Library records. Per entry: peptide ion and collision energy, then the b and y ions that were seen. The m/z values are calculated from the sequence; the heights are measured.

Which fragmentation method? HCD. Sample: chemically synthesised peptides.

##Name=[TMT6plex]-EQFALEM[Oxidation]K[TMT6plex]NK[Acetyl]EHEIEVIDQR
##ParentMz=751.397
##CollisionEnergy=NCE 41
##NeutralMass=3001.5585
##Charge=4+
productMz 175.119, intensity 1400, ion y1
productMz 303.178, intensity 9999, ion y2
productMz 359.213, intensity 1000, ion b1
productMz 418.204, intensity 400, ion y3
productMz 487.271, intensity 1600, ion b2
productMz 531.289, intensity 500, ion y4
productMz 569.796, intensity 200, ion y9++
productMz 579.320, intensity 100, ion b10+++
productMz 630.357, intensity 700, ion y5
productMz 634.340, intensity 1300, ion b3
productMz 668.020, intensity 100, ion b12+++
productMz 705.377, intensity 2199, ion b4
productMz 711.035, intensity 200, ion b13+++
productMz 726.402, intensity 200, ion b8++
productMz 759.400, intensity 1100, ion y6
productMz 783.424, intensity 300, ion b9++
productMz 818.461, intensity 800, ion b5
productMz 868.476, intensity 100, ion b10++
productMz 872.484, intensity 1200, ion y7
productMz 932.998, intensity 300, ion b11++
productMz 947.504, intensity 800, ion b6
productMz 1001.526, intensity 800, ion y8
productMz 1138.585, intensity 400, ion y9

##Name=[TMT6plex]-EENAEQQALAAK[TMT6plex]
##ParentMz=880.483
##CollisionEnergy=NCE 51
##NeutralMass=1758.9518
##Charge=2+
productMz 359.213, intensity 9999, ion b1
productMz 376.276, intensity 3100, ion y1
productMz 447.313, intensity 1800, ion y2
productMz 488.255, intensity 8398, ion b2
productMz 518.350, intensity 1300, ion y3
productMz 602.298, intensity 9799, ion b3
productMz 631.434, intensity 500, ion y4
productMz 673.335, intensity 4399, ion b4
productMz 702.471, intensity 300, ion y5
productMz 802.378, intensity 3798, ion b5
productMz 930.437, intensity 1600, ion b6
productMz 1058.495, intensity 500, ion b7
productMz 1129.532, intensity 100, ion b8

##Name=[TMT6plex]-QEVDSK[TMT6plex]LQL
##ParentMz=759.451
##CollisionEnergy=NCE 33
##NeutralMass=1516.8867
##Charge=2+
productMz 260.160, intensity 200, ion y2
productMz 358.229, intensity 3501, ion b1
productMz 487.271, intensity 3701, ion b2
productMz 573.332, intensity 3798, ion b6++
productMz 586.340, intensity 1700, ion b3
productMz 629.874, intensity 6000, ion b7++
productMz 693.903, intensity 9999, ion b8++
productMz 701.367, intensity 7900, ion b4
productMz 730.502, intensity 600, ion y4
productMz 788.399, intensity 700, ion b5
productMz 817.534, intensity 6201, ion y5
productMz 932.561, intensity 1600, ion y6
productMz 1031.630, intensity 1500, ion y7
productMz 1145.657, intensity 100, ion b6
productMz 1160.672, intensity 1700, ion y8
productMz 1258.741, intensity 300, ion b7

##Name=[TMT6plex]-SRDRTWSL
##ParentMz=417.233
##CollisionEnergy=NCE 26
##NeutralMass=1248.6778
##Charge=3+
productMz 132.102, intensity 9999, ion y1
productMz 219.134, intensity 6536, ion y2
productMz 237.155, intensity 2308, ion b2++
productMz 294.669, intensity 8457, ion b3++
productMz 372.719, intensity 3076, ion b4++
productMz 516.283, intensity 2692, ion b6++
productMz 559.799, intensity 3076, ion b7++
productMz 662.362, intensity 6536, ion y5
productMz 777.389, intensity 1154, ion y6

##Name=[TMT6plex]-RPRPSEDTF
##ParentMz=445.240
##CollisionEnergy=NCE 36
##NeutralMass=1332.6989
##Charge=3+
productMz 166.086, intensity 4084, ion y1
productMz 193.639, intensity 430, ion b1++
productMz 267.134, intensity 430, ion y2
productMz 320.216, intensity 430, ion b3++
productMz 368.743, intensity 108, ion b4++
productMz 386.271, intensity 537, ion b1
productMz 412.259, intensity 215, ion b5++
productMz 476.780, intensity 2042, ion b6++
productMz 534.293, intensity 9999, ion b7++
productMz 584.817, intensity 430, ion b8++
productMz 639.425, intensity 108, ion b3
productMz 948.442, intensity 108, ion y8

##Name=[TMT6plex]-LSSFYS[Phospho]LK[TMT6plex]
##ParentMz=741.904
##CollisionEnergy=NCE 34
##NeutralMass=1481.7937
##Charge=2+
productMz 343.254, intensity 9999, ion b1
productMz 376.276, intensity 7402, ion y1
productMz 430.286, intensity 3601, ion b2
productMz 489.360, intensity 5200, ion y2
productMz 517.318, intensity 3401, ion b3
productMz 664.387, intensity 3601, ion b4
productMz 827.450, intensity 1800, ion b5

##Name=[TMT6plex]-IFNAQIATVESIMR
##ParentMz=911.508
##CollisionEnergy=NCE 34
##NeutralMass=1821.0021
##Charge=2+
productMz 175.119, intensity 7997, ion y1
productMz 306.159, intensity 800, ion y2
productMz 343.254, intensity 9999, ion b1
productMz 419.243, intensity 400, ion y3
productMz 490.323, intensity 3701, ion b2
productMz 506.276, intensity 4799, ion y4
productMz 604.366, intensity 3200, ion b3
productMz 635.318, intensity 800, ion y5
productMz 675.403, intensity 2700, ion b4
productMz 734.387, intensity 600, ion y6
productMz 803.461, intensity 3899, ion b5
productMz 835.434, intensity 1300, ion y7
productMz 906.471, intensity 2900, ion y8
productMz 916.545, intensity 2400, ion b6
productMz 987.582, intensity 1200, ion b7
productMz 1019.555, intensity 1500, ion y9
productMz 1088.630, intensity 700, ion b8
productMz 1147.614, intensity 1300, ion y10
productMz 1218.651, intensity 1300, ion y11
productMz 1316.741, intensity 900, ion b10
productMz 1332.694, intensity 1400, ion y12
productMz 1403.773, intensity 300, ion b11
productMz 1479.762, intensity 2500, ion y13

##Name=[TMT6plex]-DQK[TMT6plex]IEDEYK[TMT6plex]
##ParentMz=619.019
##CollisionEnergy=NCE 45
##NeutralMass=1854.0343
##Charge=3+
productMz 345.197, intensity 9999, ion b1
productMz 376.276, intensity 5600, ion y1
productMz 415.760, intensity 2600, ion b3++
productMz 473.256, intensity 3899, ion b2
productMz 536.824, intensity 1100, ion b5++
productMz 539.339, intensity 4199, ion y2
productMz 594.337, intensity 5297, ion b6++
productMz 658.859, intensity 1200, ion b7++
productMz 668.382, intensity 4499, ion y3
productMz 691.900, intensity 300, ion y7++
productMz 740.390, intensity 100, ion b8++
productMz 755.930, intensity 500, ion y8++
productMz 783.409, intensity 1899, ion y4
productMz 830.514, intensity 700, ion b3
productMz 912.451, intensity 1999, ion y5
productMz 943.598, intensity 200, ion b4
productMz 1025.535, intensity 1300, ion y6
productMz 1072.640, intensity 200, ion b5
productMz 1187.667, intensity 800, ion b6
productMz 1316.710, intensity 200, ion b7